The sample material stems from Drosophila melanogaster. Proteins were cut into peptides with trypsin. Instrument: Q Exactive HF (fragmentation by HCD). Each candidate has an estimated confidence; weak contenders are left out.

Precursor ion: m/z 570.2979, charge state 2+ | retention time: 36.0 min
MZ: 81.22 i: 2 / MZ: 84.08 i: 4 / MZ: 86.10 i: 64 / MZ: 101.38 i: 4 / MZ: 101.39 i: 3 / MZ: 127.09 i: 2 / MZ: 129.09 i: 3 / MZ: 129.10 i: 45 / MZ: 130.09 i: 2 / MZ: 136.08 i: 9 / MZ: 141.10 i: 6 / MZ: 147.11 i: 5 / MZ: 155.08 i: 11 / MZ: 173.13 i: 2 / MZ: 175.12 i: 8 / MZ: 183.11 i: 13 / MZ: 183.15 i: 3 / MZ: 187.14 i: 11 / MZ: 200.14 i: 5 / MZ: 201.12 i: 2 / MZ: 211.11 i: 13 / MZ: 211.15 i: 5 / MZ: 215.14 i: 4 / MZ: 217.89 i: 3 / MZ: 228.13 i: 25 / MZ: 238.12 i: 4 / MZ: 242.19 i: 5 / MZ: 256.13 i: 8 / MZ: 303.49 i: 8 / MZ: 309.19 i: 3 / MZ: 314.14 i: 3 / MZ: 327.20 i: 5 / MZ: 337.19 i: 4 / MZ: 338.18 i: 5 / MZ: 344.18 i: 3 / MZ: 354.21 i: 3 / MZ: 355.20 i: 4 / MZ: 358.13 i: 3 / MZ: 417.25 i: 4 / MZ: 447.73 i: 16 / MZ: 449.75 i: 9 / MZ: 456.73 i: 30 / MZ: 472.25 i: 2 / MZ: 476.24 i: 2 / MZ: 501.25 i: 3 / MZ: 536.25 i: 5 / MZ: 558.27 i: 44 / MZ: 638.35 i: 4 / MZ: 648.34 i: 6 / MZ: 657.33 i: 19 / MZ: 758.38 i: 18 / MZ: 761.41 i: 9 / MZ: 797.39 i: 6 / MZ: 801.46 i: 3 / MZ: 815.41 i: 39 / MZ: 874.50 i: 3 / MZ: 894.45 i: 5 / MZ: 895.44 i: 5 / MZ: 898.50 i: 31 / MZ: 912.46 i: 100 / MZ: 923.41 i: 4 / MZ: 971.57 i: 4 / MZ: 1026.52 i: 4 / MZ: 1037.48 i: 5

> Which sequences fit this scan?
INPGTVGYYR, secure

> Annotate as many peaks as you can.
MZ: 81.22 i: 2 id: ? / MZ: 84.08 i: 4 id: ? / MZ: 86.10 i: 64 id: L/I immonium / MZ: 101.38 i: 4 id: ? / MZ: 101.39 i: 3 id: ? / MZ: 127.09 i: 2 id: internal-PG-CO / MZ: 129.09 i: 3 id: ? / MZ: 129.10 i: 45 id: ? / MZ: 130.09 i: 2 id: ? / MZ: 136.08 i: 9 id: Y immonium / MZ: 141.10 i: 6 id: ? / MZ: 147.11 i: 5 id: ? / MZ: 155.08 i: 11 id: internal-PG / MZ: 173.13 i: 2 id: internal-TV-CO / MZ: 175.12 i: 8 id: y1+ / MZ: 183.11 i: 13 id: internal-TV-H2O / MZ: 183.15 i: 3 id: ? / MZ: 187.14 i: 11 id: ? / MZ: 200.14 i: 5 id: a2+ / MZ: 201.12 i: 2 id: internal-TV / MZ: 211.11 i: 13 id: b2-NH3+ / MZ: 211.15 i: 5 id: ? / MZ: 215.14 i: 4 id: ? / MZ: 217.89 i: 3 id: ? / MZ: 228.13 i: 25 id: b2+ / MZ: 238.12 i: 4 id: internal-PGT-H2O / MZ: 242.19 i: 5 id: ? / MZ: 256.13 i: 8 id: internal-PGT / MZ: 303.49 i: 8 id: ? / MZ: 309.19 i: 3 id: ? / MZ: 314.14 i: 3 id: ? / MZ: 327.20 i: 5 id: ? / MZ: 337.19 i: 4 id: ? / MZ: 338.18 i: 5 id: y2+ / MZ: 344.18 i: 3 id: ? / MZ: 354.21 i: 3 id: ? / MZ: 355.20 i: 4 id: internal-PGTV / MZ: 358.13 i: 3 id: ? / MZ: 417.25 i: 4 id: ? / MZ: 447.73 i: 16 id: y8-H2O++ / MZ: 449.75 i: 9 id: ? / MZ: 456.73 i: 30 id: y8++ / MZ: 472.25 i: 2 id: ? / MZ: 476.24 i: 2 id: ? / MZ: 501.25 i: 3 id: y3+ / MZ: 536.25 i: 5 id: ? / MZ: 558.27 i: 44 id: y4+ / MZ: 638.35 i: 4 id: ? / MZ: 648.34 i: 6 id: ? / MZ: 657.33 i: 19 id: y5+ / MZ: 758.38 i: 18 id: y6+ / MZ: 761.41 i: 9 id: ? / MZ: 797.39 i: 6 id: y7-H2O+ / MZ: 801.46 i: 3 id: ? / MZ: 815.41 i: 39 id: y7+ / MZ: 874.50 i: 3 id: ? / MZ: 894.45 i: 5 id: y8-H2O+ / MZ: 895.44 i: 5 id: y8-NH3+ / MZ: 898.50 i: 31 id: ? / MZ: 912.46 i: 100 id: y8+ / MZ: 923.41 i: 4 id: ? / MZ: 971.57 i: 4 id: ? / MZ: 1026.52 i: 4 id: ? / MZ: 1037.48 i: 5 id: ?

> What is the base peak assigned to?
The peak at m/z 912.46 is the ion y8+, which here means the last 8 residues (PGTVGYYR), charge 1+.

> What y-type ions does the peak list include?
y1, y2, y3, y4, y5, y6, y7 and y8.

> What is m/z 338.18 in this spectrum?
m/z 338.18 = y2+; the last 2 residues (YR), charge 1+.

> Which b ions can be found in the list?
b2.